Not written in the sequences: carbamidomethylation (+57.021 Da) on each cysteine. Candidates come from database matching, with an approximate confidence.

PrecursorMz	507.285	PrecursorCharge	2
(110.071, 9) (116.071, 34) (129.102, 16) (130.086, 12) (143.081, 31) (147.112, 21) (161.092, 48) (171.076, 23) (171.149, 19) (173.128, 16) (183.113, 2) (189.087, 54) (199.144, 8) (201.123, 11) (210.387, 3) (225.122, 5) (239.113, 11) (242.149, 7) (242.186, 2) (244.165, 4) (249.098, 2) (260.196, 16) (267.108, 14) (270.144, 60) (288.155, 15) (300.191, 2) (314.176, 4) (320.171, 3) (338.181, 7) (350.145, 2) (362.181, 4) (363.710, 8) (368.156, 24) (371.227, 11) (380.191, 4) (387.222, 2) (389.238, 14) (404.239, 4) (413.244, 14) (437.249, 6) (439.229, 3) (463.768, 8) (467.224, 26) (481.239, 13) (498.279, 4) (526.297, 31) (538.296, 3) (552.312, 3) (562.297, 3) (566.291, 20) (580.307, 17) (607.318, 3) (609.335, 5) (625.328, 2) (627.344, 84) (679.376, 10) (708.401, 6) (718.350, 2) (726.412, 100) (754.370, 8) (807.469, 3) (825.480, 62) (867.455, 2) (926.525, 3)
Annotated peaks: y6 726.412; y5 627.344; y7 825.480; b3-H2O 270.144; b2 189.087; a2 161.092; y4 526.297; int(VTHE) 467.224; int(THE) 368.156; b2-H2O 171.076; y1 147.112; int(VV-CO) 171.149; y1-H2O 129.102; int(TV-CO) 173.128; y2 260.196; b3 288.155; y3 389.238; int(HE) 267.108; y7++ 413.244; int(THEL) 481.239; y1-NH3 130.086; int(TH) 239.113; int(TV) 201.123; y3-H2O 371.227; imm H 110.071; y6++ 363.710; int(VV) 199.144; y8++ 463.768; b7 754.370; int(VTH) 338.181; y6-H2O 708.401; int(VVTH) 437.249; y5-H2O 609.335; int(HEL) 380.191; y7-H2O++ 404.239; parent-H2O++ 498.279; int(HEL-H2O) 362.181; y5++ 314.176; y7-H2O 807.469; int(VTH-H2O) 320.171; b6-H2O 607.318; y8 926.525; b4 387.222; b8 867.455; int(HE-H2O) 249.098; y2-H2O 242.186; int(THE-H2O) 350.145; int(TVV) 300.191; b6 625.328; int(TV-H2O) 183.113
Candidate: STVVTHELK, confident
PTMs: none
Molecular formula: C44H76N12O15
Calculated mass: 1012.5553 Da
Matched intensity: 85%
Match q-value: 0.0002
Source protein: Uncharacterized protein LOC116303695 (LOC116303695, A0A6P8IRZ1)
Observed mass: 1012.555 Da

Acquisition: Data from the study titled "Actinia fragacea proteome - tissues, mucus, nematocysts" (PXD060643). Organism(s): Actinia fragacea. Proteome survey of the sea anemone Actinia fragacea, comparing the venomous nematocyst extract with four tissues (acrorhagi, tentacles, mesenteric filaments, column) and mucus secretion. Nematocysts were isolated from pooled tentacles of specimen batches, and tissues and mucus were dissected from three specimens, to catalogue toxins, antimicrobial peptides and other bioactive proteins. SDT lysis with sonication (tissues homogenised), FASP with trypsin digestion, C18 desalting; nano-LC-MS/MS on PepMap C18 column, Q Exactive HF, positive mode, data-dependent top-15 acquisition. Conditions of this sample: material: nematocysts; extract: SDT buffer protein extract, trypsin digest. Digestion: trypsin. Source instrument: Q Exactive HF.